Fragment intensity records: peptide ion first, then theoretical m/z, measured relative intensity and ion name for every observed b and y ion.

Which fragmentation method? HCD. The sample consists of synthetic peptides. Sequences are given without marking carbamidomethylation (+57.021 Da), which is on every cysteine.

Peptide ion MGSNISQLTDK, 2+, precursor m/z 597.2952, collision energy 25
(147.113,7) <y1>
(189.069,19) <b2>
(262.140,16) <y2>
(276.101,4) <b3>
(363.187,12) <y3>
(390.144,4) <b4>
(476.271,6) <y4>
(503.228,17) <b5>
(604.330,6) <y5>
(691.362,100) <y6>
(804.446,20) <y7>
(918.489,23) <y8>
(1005.521,12) <y9>
(1062.543,41) <y10>

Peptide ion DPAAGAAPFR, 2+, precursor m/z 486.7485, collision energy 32
(175.119,5) <y1>
(213.087,34) <b2>
(284.124,58) <b3>
(322.187,1) <y2>
(345.190,1) <y7^2+>
(355.161,13) <b4>
(412.183,5) <b5>
(419.240,14) <y3>
(429.235,8) <y9^2+>
(483.220,4) <b6>
(490.277,16) <y4>
(554.257,2) <b7>
(561.314,15) <y5>
(618.336,100) <y6>
(689.373,70) <y7>
(760.410,36) <y8>
(857.463,1) <y9>

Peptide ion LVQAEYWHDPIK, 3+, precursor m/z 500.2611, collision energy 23
(147.113,11) <y1>
(213.160,44) <b2>
(260.197,3) <y2>
(341.218,4) <b3>
(357.250,22) <y3>
(398.211,2) <y6^2+>
(472.277,6) <y4>
(479.743,3) <y7^2+>
(544.264,5) <y8^2+>
(579.783,32) <y9^2+>
(609.336,4) <y5>
(643.812,100) <y10^2+>
(693.346,25) <y11^2+>
(795.415,6) <y6>
(958.478,3) <y7>
(1087.521,3) <y8>
(1158.558,2) <y9>

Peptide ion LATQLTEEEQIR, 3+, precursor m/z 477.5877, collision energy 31
(175.119,59) <y1>
(185.128,8) <b2>
(208.634,4) <y3^2+>
(288.203,35) <y2>
(416.262,100) <y3>
(545.304,69) <y4>
(623.817,4) <y10^2+>
(674.347,73) <y5>
(803.389,36) <y6>
(904.437,9) <y7>

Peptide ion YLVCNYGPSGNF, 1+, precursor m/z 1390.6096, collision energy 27
(277.155,7) <b2>
(376.223,6) <b3>
(521.235,66) <y5>
(578.257,100) <y6>
(650.297,12) <b5>
(741.320,48) <y7>
(813.360,27) <b6>
(855.363,14) <y8>
(870.381,14) <b7>
(1015.394,17) <y9>
(1114.462,9) <y10>

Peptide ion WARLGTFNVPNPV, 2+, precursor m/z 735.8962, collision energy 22
(215.139,95) <y2>
(258.124,1) <b2>
(329.182,3) <y3>
(414.225,3) <b3>
(426.235,100) <y4>
(473.748,2) <b8^2+>
(523.283,6) <b9^2+>
(525.303,5) <y5>
(527.309,2) <b4>
(571.809,6) <b10^2+>
(584.330,1) <b5>
(607.338,1) <y11^2+>
(628.830,18) <b11^2+>
(639.346,2) <y6>
(642.857,1) <y12^2+>
(677.357,7) <b12^2+>
(685.378,2) <b6>
(786.414,1) <y7>
(832.446,3) <b7>
(887.462,1) <y8>
(944.484,1) <y9>
(946.489,5) <b8>
(1045.558,82) <b9>
(1057.568,2) <y10>
(1142.611,1) <b10>
(1213.669,1) <y11>
(1256.653,36) <b11>

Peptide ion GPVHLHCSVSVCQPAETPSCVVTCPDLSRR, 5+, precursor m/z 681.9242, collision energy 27
(155.081,3) <b2>
(175.119,3) <y1>
(266.172,2) <y4^2+>
(321.180,1) <b6^2+>
(358.843,1) <b10^3+>
(372.212,1) <y6^2+>
(391.209,2) <b4>
(391.866,1) <b11^3+>
(401.195,2) <b7^2+>
(444.711,4) <b8^2+>
(445.210,7) <b12^3+>
(452.227,1) <y7^2+>
(483.903,1) <y12^3+>
(487.896,4) <b13^3+>
(494.245,10) <b9^2+>
(502.751,5) <y8^2+>
(504.293,1) <b5>
(516.254,34) <y13^3+>
(520.247,4) <b14^3+>
(531.336,6) <y4>
(537.761,22) <b10^2+>
(543.926,4) <b15^3+>
(549.936,9) <y14^3+>
(552.285,9) <y9^2+>
(586.940,1) <b16^3+>
(587.295,24) <b11^2+>
(601.819,8) <y10^2+>
(620.622,2) <b17^3+>
(641.352,3) <b6>
(648.980,24) <y17^3+>
(667.311,27) <b12^2+>
(681.834,39) <y11^2+>
(681.984,11) <b19^3+>
(725.350,15) <y12^2+>
(731.340,60) <b13^2+>
(743.416,1) <y6>
(773.877,100) <y13^2+>
(779.866,1) <b14^2+>
(801.373,2) <b22^3+>
(801.382,2) <b7>
(815.385,9) <b15^2+>
(824.401,30) <y14^2+>
(879.906,19) <b16^2+>
(888.399,2) <b24^3+>
(888.414,2) <b8>
(888.922,52) <y15^2+>
(922.421,3) <y24^3+>
(924.441,13) <y16^2+>
(930.430,4) <b17^2+>
(972.967,48) <y17^2+>
(987.483,7) <b9>
(1004.494,1) <y8>
(1036.996,1) <y18^2+>
(1074.515,3) <b10>
(1173.583,5) <b11>
(1333.614,2) <b12>
(1461.673,2) <b13>

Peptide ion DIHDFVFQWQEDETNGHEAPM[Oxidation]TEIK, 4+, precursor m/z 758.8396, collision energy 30
(147.113,13) <y1>
(260.197,15) <y2>
(366.177,13) <b3>
(481.204,28) <b4>
(490.287,7) <y4>
(501.738,2) <b8^2+>
(536.261,2) <y9^2+>
(594.777,3) <b9^2+>
(621.793,3) <y11^2+>
(628.273,56) <b5>
(672.317,14) <y12^2+>
(677.630,3) <y17^3+>
(727.341,100) <b6>
(734.375,30) <y6>
(736.838,11) <y13^2+>
(794.351,23) <y14^2+>
(805.412,15) <y7>
(858.873,56) <y15^2+>
(874.409,38) <b7>
(922.902,17) <y16^2+>
(934.455,14) <y8>
(1002.468,50) <b8>
(1015.942,21) <y17^2+>
(1128.535,7) <y10>
(1188.547,7) <b9>

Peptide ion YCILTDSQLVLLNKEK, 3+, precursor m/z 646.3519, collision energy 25
(147.113,1) <y1>
(276.155,1) <y2>
(324.101,35) <b2>
(372.734,1) <y6^2+>
(404.250,1) <y3>
(422.269,1) <y7^2+>
(437.185,11) <b3>
(478.811,1) <y8^2+>
(518.293,3) <y4>
(542.840,1) <y9^2+>
(550.269,2) <b4>
(586.356,3) <y10^2+>
(631.377,4) <y5>
(643.869,4) <y11^2+>
(651.317,1) <b5>
(694.393,22) <y12^2+>
(744.461,7) <y6>
(750.935,57) <y13^2+>
(766.344,1) <b6>
(807.477,100) <y14^2+>
(843.530,5) <y7>
(887.493,17) <y15^2+>
(956.614,3) <y8>
(981.435,3) <b8>
(1084.672,1) <y9>
(1094.519,1) <b9>
(1171.704,1) <y10>
(1286.731,1) <y11>
(1387.779,1) <y12>

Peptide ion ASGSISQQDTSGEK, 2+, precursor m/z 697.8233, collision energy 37
(147.113,11) <y1>
(159.076,21) <b2>
(216.098,14) <b3>
(276.155,4) <y2>
(303.130,20) <b4>
(333.177,17) <y3>
(416.214,3) <b5>
(420.209,26) <y4>
(503.246,4) <b6>
(521.257,33) <y5>
(631.305,1) <b7>
(636.284,30) <y6>
(764.342,24) <y7>
(874.390,7) <b9>
(892.401,14) <y8>
(979.433,100) <y9>
(1092.517,14) <y10>
(1179.549,4) <y11>
(1236.570,6) <y12>